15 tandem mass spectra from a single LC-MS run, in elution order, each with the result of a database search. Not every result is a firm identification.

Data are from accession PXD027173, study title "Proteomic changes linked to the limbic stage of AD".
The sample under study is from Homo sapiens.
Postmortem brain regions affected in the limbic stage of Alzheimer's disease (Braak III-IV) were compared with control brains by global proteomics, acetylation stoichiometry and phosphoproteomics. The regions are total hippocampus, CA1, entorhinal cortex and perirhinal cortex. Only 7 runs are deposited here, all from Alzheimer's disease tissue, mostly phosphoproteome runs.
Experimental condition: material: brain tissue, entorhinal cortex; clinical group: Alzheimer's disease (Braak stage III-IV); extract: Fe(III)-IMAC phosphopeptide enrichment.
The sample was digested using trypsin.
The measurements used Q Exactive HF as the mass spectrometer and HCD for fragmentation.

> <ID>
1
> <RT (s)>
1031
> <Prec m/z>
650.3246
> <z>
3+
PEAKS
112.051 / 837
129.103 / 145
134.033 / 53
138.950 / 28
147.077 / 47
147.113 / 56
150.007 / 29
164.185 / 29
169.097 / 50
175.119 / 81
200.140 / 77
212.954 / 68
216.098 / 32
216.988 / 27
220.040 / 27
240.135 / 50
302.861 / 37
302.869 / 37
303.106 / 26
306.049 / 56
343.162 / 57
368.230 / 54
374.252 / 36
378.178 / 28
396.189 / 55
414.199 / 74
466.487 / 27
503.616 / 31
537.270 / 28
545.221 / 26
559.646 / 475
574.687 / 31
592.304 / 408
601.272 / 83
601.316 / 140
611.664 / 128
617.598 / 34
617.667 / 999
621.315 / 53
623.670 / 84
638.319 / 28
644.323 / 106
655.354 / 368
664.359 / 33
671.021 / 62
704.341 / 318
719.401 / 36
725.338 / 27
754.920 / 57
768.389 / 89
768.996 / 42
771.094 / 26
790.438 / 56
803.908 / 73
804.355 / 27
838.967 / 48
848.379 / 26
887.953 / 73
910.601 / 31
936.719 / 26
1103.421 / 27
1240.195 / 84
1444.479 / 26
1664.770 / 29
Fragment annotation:
175.119	y1
374.252	y3
725.338	y6
704.341	y13++
768.389	y14++
803.908	y15++
887.953	y17++
592.304	y17+++
621.315	y18+++
343.162	b4
414.199	b5
655.354	y13-H3PO4++
719.401	y14-H3PO4++
754.920	y15-H3PO4++
790.438	y16-H3PO4++
838.967	y17-H3PO4++
396.189	b5-H2O
147.077	a2
617.667	prec-H3PO4+++
644.323	prec-H2O+++
169.097	int PA
200.140	int AK
240.135	int PAA
368.230	int PAAK
Suggested sequence: SSPAAKPGSTPSRPSS(ph)AKR, 45%; or SSPAAKPGSTPSRPS(ph)SAKR, 35%
The peaks do not settle the modification site.

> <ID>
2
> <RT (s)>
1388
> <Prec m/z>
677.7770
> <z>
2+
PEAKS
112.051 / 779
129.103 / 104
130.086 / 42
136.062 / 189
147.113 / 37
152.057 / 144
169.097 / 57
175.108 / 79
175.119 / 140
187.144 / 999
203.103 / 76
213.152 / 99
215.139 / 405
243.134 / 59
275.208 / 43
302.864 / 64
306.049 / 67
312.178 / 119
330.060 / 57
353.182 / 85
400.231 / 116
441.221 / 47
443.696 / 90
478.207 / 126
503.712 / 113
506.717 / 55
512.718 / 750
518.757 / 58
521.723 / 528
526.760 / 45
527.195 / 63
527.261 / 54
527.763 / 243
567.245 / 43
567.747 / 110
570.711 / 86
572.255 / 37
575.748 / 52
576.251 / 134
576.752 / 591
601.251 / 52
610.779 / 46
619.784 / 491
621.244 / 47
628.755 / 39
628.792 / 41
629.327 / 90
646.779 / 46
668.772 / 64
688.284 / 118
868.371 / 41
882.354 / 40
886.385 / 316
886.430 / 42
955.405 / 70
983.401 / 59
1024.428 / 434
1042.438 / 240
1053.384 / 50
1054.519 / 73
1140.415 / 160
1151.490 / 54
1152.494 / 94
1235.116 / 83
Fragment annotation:
175.119	y1
312.178	y2
441.221	y3
601.251	y4
688.284	y5
886.385	y7
443.696	y7++
1053.384	y8
527.195	y8++
1140.415	y9
570.711	y9++
215.139	b2
868.371	y7-H2O
955.405	y8-H3PO4
478.207	y8-H3PO4++
1042.438	y9-H3PO4
521.723	y9-H3PO4++
187.144	a2
628.792	prec-H3PO4++
668.772	prec-H2O++
Suggested sequence: TISS(ph)PTSC(cam)EHR, 99%
Elemental formula: C50H84N17O23PS
From protein: Sprouty-related, EVH1 domain-containing protein 2 (SPRED2, Q7Z698)

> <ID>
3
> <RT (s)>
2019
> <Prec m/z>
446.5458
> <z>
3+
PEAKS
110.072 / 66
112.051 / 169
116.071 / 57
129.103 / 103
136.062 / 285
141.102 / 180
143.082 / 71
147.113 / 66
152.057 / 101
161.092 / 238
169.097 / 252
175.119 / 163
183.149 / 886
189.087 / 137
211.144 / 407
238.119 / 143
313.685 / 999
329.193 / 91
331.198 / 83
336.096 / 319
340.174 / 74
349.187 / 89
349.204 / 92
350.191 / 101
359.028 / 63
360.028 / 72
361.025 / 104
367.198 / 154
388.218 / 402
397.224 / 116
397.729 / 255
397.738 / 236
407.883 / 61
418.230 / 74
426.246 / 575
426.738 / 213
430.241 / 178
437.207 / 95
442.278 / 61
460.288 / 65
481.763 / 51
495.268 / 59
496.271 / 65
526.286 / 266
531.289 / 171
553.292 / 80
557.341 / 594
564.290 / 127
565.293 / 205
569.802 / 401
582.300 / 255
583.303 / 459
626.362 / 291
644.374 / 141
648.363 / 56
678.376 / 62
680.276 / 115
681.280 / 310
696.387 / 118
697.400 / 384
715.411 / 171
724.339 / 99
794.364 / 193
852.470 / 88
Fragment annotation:
175.119	y1
189.087	b2
430.241	y4-H3PO4
531.289	y5-H3PO4
644.374	y6-H3PO4
724.339	y6-H2O
715.411	y7-H3PO4
852.470	y8-H3PO4
426.738	y8-H3PO4++
526.286	y10-H3PO4++
569.802	y11-H3PO4++
161.092	a2
110.072	Imm-H
Suggested sequence: TSAQHALTS(ph)VSR, 65%; or TSAQHALTSVS(ph)R, 30%
The peaks do not settle the modification site.
From protein: C-X-C chemokine receptor type 4 (CXCR4, P61073)

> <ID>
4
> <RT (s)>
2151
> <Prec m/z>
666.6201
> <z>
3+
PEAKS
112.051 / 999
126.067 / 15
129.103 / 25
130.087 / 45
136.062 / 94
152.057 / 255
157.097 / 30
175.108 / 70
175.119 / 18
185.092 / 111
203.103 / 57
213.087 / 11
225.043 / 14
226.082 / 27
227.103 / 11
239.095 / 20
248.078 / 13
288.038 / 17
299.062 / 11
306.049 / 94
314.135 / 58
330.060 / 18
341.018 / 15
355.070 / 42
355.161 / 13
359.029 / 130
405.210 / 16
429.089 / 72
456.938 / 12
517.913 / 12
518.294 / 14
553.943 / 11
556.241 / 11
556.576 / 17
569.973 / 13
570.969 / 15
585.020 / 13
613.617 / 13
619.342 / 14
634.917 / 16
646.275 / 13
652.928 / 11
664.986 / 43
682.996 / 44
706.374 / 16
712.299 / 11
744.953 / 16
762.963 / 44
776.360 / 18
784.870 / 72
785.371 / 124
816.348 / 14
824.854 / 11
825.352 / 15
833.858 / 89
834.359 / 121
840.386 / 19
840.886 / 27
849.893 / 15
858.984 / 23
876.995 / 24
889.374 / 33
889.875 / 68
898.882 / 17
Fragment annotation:
175.119	y1
405.210	y3
518.294	y4
619.342	y5
706.374	y6
833.858	y14++
556.241	y14+++
203.103	b2
712.299	y12-NH3++
784.870	y14-H3PO4++
824.854	y14-H2O++
825.352	y14-NH3++
889.374	y15-H2O++
185.092	b2-H2O
314.135	b3-H2O
175.108	a2
355.161	int PEQ
556.576	y14+++ isotope
785.371	y14-H3PO4++ isotope
834.359	y14++ isotope
889.875	y15-H2O++ isotope
Suggested sequence: TTEPEQSHS(ph)NTSTLTER, 35%; or TTEPEQSHSNT(ph)STLTER, 30%; or TTEPEQS(ph)HSNTSTLTER, 20%
The peaks do not settle the modification site.
From protein: Ral GTPase-activating protein subunit alpha-1 (RALGAPA1, Q6GYQ0)

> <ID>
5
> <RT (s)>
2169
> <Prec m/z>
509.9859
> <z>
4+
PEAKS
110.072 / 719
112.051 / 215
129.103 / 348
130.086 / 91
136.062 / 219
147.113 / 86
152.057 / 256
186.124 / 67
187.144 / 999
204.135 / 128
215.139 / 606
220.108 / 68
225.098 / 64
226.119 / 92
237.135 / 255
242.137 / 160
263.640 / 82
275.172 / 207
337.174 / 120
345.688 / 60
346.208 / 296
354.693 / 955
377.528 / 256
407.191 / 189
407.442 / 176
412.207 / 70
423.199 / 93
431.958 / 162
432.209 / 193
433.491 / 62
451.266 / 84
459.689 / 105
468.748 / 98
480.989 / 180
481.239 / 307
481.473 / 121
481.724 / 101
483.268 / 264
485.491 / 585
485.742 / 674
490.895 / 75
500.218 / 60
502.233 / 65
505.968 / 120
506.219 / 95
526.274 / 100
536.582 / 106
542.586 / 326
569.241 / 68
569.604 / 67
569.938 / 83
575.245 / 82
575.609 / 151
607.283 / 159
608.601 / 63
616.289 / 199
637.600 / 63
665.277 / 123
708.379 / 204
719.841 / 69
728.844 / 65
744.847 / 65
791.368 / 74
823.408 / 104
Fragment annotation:
147.113	y1
204.135	y2
275.172	y3
346.208	y4
483.268	y5
242.137	y5++
708.379	y7
354.693	y7++
823.408	y8
412.207	y8++
468.748	y9++
377.528	y11+++
575.245	y16+++
215.139	b2
451.266	b4
665.277	b12++
129.103	y1-H2O
130.086	y1-NH3
186.124	y2-H2O
744.847	y15-H3PO4++
502.233	b10-H3PO4++
616.289	b12-H3PO4++
728.844	b14-H3PO4++
187.144	a2
485.491	prec-H3PO4++++
225.098	int HS
226.119	int PQ
237.135	int VH
423.199	int DGHI
110.072	Imm-H
485.742	prec-H3PO4++++ isotope
Suggested sequence: TLVHSSS(ph)DGHIDPQHAAGK, 40%; or TLVHSS(ph)SDGHIDPQHAAGK, 30%; or TLVHS(ph)SSDGHIDPQHAAGK, 30%
The peaks do not settle the modification site.
From protein: TGF-beta-activated kinase 1 and MAP3K7-binding protein 3 (TAB3, Q8N5C8)

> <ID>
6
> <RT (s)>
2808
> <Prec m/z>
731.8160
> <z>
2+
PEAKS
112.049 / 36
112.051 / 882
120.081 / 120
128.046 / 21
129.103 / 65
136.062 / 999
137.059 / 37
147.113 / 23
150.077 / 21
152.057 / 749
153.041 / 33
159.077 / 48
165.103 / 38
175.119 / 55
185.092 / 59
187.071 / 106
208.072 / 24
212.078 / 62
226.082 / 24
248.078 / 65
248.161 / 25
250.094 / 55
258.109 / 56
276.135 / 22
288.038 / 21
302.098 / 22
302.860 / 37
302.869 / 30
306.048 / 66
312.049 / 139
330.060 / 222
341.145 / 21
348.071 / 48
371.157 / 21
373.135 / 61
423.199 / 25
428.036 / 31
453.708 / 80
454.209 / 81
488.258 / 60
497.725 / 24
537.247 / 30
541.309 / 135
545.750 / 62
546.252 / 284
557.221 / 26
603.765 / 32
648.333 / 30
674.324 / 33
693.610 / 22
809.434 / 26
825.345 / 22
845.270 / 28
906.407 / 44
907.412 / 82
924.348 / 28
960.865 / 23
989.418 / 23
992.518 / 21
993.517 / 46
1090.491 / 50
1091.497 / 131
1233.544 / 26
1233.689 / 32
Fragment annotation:
175.119	y1
541.309	y5
906.407	y8
453.708	y8++
1090.491	y10
545.750	y10++
187.071	b2
258.109	b3
373.135	b4
557.221	b6
992.518	y10-H3PO4
159.077	a2
454.209	y8++ isotope
Suggested sequence: ADADPSPTS(ph)PPTAR, 80%; or ADADPSPT(ph)SPPTAR, 10%
The peaks do not settle the modification site.
From protein: Uridine-cytidine kinase-like 1 (UCKL1, Q9NWZ5)

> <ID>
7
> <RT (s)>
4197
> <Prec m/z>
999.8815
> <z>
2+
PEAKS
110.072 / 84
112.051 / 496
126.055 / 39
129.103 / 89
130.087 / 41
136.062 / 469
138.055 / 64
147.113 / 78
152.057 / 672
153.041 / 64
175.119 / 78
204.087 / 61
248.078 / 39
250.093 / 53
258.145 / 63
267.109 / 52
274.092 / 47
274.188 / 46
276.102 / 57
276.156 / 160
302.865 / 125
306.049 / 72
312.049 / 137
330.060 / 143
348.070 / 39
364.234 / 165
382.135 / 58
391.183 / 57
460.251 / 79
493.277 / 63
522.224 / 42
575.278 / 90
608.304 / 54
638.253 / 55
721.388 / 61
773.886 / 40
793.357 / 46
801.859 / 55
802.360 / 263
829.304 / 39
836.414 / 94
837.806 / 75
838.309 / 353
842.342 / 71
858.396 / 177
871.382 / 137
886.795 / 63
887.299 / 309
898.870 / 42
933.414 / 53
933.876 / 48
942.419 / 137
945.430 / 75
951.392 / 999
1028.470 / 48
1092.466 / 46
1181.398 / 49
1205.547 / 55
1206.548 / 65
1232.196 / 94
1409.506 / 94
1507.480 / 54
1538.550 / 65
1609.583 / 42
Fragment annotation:
147.113	y1
276.156	y2
391.183	y3
522.224	y4
886.795	y14++
364.234	b3
493.277	b4
608.304	b5
721.388	b6
836.414	b7
129.103	y1-H2O
130.087	y1-NH3
258.145	y2-H2O
837.806	y14-H3PO4++
110.072	Imm-H
Suggested sequence: LLHEDLDES(ph)DDDMDEK, 90%
Elemental formula: C77H120N19O39PS
From protein: Arf-GAP with SH3 domain, ANK repeat and PH domain-containing protein 2 (ASAP2, O43150)

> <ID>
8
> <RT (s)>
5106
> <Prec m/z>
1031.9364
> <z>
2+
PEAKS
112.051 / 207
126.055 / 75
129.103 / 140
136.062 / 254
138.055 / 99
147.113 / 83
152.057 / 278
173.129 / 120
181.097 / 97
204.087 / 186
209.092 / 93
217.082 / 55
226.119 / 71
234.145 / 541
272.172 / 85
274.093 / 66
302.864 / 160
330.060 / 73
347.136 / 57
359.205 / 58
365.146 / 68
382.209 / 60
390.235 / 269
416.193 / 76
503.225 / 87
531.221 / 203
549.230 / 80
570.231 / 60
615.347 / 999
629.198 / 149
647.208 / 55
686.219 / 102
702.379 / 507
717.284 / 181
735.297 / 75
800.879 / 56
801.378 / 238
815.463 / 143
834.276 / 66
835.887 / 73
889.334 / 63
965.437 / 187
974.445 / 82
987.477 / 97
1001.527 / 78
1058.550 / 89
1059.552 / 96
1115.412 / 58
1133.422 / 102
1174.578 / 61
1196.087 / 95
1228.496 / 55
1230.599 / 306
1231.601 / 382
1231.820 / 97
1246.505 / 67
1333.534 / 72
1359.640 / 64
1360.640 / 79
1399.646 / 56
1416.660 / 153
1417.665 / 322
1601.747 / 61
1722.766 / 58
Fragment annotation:
147.113	y1
234.145	y2
390.235	y4
615.347	y6
702.379	y7
815.463	y8
1001.527	y10
1058.550	y11
1230.599	y13
1359.640	y14
1416.660	y15
800.879	y17++
209.092	b2
647.208	b6
129.103	y1-H2O
1399.646	y15-NH3
365.146	b4-H3PO4
549.230	b6-H3PO4
629.198	b6-H2O
686.219	b7-H2O
735.297	b8-H3PO4
181.097	a2
226.119	int PQ
382.209	int PQGV
1059.552	y11 isotope
1231.601	y13 isotope
1360.640	y14 isotope
Suggested sequence: (pyro)-QPSS(ph)PSGEGDGGELSPQGVSK, 80%; or (pyro)-QPS(ph)SPSGEGDGGELSPQGVSK, 20%
The peaks do not settle the modification site.
From protein: Raftlin (RFTN1, Q14699)

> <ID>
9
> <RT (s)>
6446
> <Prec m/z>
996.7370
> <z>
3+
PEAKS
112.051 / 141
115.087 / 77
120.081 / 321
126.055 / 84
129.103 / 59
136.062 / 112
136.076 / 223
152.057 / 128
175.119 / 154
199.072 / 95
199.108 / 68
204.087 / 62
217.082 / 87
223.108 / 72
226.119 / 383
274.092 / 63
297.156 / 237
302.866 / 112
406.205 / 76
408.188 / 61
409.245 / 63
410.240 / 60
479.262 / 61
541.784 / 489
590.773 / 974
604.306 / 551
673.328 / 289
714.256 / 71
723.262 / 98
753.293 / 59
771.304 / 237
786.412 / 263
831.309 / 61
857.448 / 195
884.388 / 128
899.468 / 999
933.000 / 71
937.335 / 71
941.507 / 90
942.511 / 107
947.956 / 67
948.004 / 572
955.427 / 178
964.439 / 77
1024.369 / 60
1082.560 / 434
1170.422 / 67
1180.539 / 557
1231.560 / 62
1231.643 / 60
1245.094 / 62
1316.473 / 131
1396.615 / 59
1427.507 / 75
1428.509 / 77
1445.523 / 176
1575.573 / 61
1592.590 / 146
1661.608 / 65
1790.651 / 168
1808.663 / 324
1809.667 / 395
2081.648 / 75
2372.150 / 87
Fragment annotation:
175.119	y1
406.205	y4
604.306	y6
771.304	y7
884.388	y8
955.427	y9
1180.539	y11
590.773	y11++
1396.615	y13
217.082	b2
937.335	b8
1024.369	b9
1316.473	b11
1445.523	b12
723.262	b12++
1592.590	b13
1808.663	b15
673.328	y7-H3PO4
753.293	y7-H2O
786.412	y8-H3PO4
857.448	y9-H3PO4
1082.560	y11-H3PO4
541.784	y11-H3PO4++
199.072	b2-H2O
1427.507	b12-H2O
714.256	b12-H2O++
1661.608	b14-H2O
831.309	b14-H2O++
1790.651	b15-H2O
199.108	int PT
226.119	int PQ
297.156	int PQA
410.240	int PQAL
120.081	Imm-F
136.076	Imm-Y
1428.509	b12-H2O isotope
1809.667	b15 isotope
Suggested sequence: ESYSDSMHSYEEFSEPQALS(ph)PTGSSR, 99%
Elemental formula: C122H179N32O52PS
From protein: Protein unc-13 homolog A (UNC13A, Q9UPW8)

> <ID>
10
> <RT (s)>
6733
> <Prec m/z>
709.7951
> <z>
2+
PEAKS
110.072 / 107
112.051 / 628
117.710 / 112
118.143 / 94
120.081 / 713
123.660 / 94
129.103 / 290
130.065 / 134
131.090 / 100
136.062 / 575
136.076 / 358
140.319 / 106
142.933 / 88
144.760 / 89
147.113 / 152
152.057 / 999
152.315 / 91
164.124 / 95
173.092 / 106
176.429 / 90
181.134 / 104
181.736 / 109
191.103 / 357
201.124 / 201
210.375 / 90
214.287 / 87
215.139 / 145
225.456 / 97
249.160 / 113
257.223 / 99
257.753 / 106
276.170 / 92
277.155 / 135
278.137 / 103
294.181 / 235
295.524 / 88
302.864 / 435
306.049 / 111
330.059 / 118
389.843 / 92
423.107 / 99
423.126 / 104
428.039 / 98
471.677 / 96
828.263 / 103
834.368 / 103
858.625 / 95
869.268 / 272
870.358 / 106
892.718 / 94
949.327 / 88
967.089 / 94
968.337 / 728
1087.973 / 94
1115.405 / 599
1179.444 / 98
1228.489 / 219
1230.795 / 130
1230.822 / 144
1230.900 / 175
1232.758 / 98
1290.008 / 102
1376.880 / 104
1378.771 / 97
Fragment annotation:
191.103	y2
869.268	b7
968.337	b8
1115.405	b9
1228.489	b10
173.092	y2-H2O
870.358	b8-H3PO4
120.081	Imm-F
Suggested sequence: DRDS(ph)DEAVFLTA, 90%
Elemental formula: C56H88N15O26P
From protein: Phosphatidylinositol-3-phosphate phosphatase MTMR7 (MTMR7, Q9Y216)

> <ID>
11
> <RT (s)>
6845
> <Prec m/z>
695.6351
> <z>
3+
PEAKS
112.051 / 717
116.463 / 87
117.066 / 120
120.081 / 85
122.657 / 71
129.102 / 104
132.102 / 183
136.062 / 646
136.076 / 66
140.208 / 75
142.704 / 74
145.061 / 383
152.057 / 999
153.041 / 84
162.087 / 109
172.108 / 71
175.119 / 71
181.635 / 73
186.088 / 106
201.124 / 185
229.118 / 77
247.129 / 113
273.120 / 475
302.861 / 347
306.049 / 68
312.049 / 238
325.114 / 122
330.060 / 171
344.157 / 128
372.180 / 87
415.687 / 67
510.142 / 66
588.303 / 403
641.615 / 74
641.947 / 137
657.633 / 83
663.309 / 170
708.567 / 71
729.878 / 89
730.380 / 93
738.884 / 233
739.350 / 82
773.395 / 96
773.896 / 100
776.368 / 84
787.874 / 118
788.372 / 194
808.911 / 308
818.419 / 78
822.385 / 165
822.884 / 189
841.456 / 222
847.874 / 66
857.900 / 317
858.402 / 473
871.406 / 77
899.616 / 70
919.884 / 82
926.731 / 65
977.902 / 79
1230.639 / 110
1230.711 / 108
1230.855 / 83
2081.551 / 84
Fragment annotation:
132.102	y1
247.129	y2
588.303	y5
841.456	y7
739.350	y12++
787.874	y13++
145.061	b2
273.120	b3
344.157	b4
919.884	b16++
229.118	y2-H2O
738.884	y13-H3PO4++
822.385	y14-H3PO4++
857.900	y15-H3PO4++
117.066	a2
120.081	Imm-F
788.372	y13++ isotope
822.884	y14-H3PO4++ isotope
858.402	y15-H3PO4++ isotope
Suggested sequence: SGQAS(ph)PSRPES(ph)PRPPFDL, 85%; or SGQAS(ph)PS(ph)RPESPRPPFDL, 10%
The peaks do not settle the modification site.
Elemental formula: C83H131N25O34P2
From protein: Dynamin-1 (DNM1, Q05193)

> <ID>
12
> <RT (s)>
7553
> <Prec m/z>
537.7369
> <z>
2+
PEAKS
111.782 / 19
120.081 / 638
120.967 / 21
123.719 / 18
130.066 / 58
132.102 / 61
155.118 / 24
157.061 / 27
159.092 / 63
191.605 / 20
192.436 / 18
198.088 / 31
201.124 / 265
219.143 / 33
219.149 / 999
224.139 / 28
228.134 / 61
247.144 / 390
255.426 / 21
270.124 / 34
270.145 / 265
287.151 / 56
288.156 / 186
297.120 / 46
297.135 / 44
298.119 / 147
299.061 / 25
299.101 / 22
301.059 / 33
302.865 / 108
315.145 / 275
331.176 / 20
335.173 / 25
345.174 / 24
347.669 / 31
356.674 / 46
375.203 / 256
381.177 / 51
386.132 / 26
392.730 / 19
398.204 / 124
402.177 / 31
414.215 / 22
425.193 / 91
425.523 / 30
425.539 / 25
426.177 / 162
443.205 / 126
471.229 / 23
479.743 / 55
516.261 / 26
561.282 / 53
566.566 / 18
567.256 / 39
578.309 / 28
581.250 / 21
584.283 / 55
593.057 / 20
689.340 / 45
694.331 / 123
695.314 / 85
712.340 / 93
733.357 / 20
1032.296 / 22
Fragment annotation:
132.102	y1
299.101	y2
386.132	y3
247.144	b2
375.203	b3
561.282	b4
689.340	b5
201.124	y2-H3PO4
288.156	y3-H3PO4
219.149	a2
228.134	int VQ
287.151	int QW-CO
315.145	int QW
402.177	int WQS
414.215	int VQW
443.205	int QWQ
120.081	Imm-F
159.092	Imm-W
Suggested sequence: FVQWQSS(ph)I, 90%; or FVQWQS(ph)SI, 10%
The peaks do not settle the modification site.
Elemental formula: C47H68N11O16P
From protein: Protein tweety homolog 1 (TTYH1, Q9H313)

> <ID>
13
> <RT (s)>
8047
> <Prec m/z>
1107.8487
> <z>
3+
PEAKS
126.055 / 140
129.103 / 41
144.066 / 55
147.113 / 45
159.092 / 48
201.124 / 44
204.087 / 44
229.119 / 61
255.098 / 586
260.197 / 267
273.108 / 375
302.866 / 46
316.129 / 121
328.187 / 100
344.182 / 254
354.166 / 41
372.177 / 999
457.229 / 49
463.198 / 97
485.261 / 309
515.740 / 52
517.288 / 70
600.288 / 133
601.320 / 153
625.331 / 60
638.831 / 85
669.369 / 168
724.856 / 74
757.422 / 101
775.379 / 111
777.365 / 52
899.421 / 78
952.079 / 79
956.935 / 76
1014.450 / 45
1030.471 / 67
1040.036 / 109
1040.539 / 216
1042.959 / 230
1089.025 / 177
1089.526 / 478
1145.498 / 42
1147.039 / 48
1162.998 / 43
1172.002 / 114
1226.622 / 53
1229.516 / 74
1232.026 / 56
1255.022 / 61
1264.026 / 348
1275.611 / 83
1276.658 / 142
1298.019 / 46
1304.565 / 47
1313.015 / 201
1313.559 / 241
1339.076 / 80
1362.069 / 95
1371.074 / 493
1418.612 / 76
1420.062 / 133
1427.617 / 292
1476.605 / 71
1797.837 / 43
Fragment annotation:
669.369	y7
515.740	y10++
1089.025	y22++
316.129	b2
463.198	b3
1030.471	b8
1145.498	b9
1040.036	y22-H3PO4++
159.092	Imm-W
1040.539	y22-H3PO4++ isotope
Suggested sequence: WEFFYGSLDPPSSGAKPPEQAPPS(ph)PPGVGSR, 60%

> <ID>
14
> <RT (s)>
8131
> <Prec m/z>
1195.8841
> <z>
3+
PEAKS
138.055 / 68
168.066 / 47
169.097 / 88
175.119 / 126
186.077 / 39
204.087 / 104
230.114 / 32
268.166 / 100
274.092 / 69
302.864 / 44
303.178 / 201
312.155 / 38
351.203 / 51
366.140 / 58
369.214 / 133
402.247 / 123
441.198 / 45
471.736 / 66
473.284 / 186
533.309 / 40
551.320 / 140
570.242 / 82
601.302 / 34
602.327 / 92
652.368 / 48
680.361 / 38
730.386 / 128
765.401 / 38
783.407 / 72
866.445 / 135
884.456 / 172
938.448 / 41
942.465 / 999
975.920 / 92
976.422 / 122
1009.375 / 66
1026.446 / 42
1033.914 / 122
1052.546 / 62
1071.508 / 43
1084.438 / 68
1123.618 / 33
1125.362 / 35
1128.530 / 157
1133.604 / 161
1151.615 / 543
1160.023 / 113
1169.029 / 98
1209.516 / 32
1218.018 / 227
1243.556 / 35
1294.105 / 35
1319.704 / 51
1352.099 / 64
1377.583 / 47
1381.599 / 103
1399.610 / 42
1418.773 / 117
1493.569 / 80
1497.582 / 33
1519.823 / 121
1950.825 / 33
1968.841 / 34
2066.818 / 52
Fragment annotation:
175.119	y1
303.178	y2
402.247	y3
473.284	y4
602.327	y5
730.386	y6
942.465	y8
471.736	y8++
1071.508	y9
1128.530	y10
1243.556	y11
1497.582	y13
2066.818	y18
1033.914	y18++
1084.438	y19++
1218.018	y22++
551.320	b6
652.368	b7
783.407	b8
884.456	b9
1052.546	b11
1151.615	b12
1319.704	b14
1418.773	b15
1519.823	b16
1399.610	y13-H3PO4
1968.841	y18-H3PO4
1169.029	y22-H3PO4++
1209.516	y22-NH3++
533.309	b6-H2O
765.401	b8-H2O
866.445	b9-H2O
1133.604	b12-H2O
1123.618	a12
169.097	int PA
268.166	int PAV
312.155	int PVD
369.214	int TPAV
441.198	int PVDE
570.242	int PVDEE
Suggested sequence: GPSPLVTMTPAVPAVTPVDEESS(ph)DGEPDQEAVQR, 50%; or GPSPLVTMTPAVPAVTPVDEES(ph)SDGEPDQEAVQR, 45%
The peaks do not settle the modification site.
From protein: Isoform 4 of Serine/threonine-protein kinase SIK3 (SIK3, Q9Y2K2-8)

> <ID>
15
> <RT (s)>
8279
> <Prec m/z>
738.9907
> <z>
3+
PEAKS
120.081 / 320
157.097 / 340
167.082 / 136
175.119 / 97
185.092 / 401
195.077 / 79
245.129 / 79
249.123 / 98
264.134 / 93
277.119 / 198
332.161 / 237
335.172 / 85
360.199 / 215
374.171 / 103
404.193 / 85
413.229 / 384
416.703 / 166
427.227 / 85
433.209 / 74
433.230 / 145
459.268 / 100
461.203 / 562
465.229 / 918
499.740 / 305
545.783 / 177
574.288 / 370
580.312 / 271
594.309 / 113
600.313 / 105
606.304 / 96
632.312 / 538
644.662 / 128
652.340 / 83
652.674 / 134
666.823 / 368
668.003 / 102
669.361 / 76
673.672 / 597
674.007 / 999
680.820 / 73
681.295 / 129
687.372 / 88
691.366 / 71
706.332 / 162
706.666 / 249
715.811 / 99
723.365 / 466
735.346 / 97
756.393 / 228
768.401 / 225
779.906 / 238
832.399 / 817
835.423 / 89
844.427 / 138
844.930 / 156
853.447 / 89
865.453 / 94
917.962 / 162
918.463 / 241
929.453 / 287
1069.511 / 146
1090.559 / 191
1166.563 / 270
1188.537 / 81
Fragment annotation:
175.119	y1
360.199	y3
459.268	y4
606.304	y5
735.346	y6
832.399	y7
416.703	y7++
929.453	y8
465.229	y8++
681.295	y12++
185.092	b2
332.161	b3
461.203	b4
574.288	b5
687.372	b6
768.401	y7-CH4SO
865.453	y8-CH4SO
433.230	y8-CH4SO++
499.740	y9-H3PO4++
1069.511	y10-H3PO4
1166.563	y11-H3PO4
632.312	y12-H3PO4++
715.811	y13-H3PO4++
167.082	b2-H2O
669.361	b6-H2O
756.393	b7-H3PO4
853.447	b8-H3PO4
1188.537	b11-H3PO4
157.097	a2
433.209	a4
706.332	prec-H3PO4+++
245.129	int PF
249.123	int FE-CO
277.119	int FE
374.171	int PFE
120.081	Imm-F
706.666	prec-H3PO4+++ isotope
Suggested sequence: SPFEIIS(ph)PPAS(ph)PPEM(ox)VGQR, 99%
Elemental formula: C91H145N23O35P2S
From protein: Microtubule-associated protein 1A (MAP1A, P78559)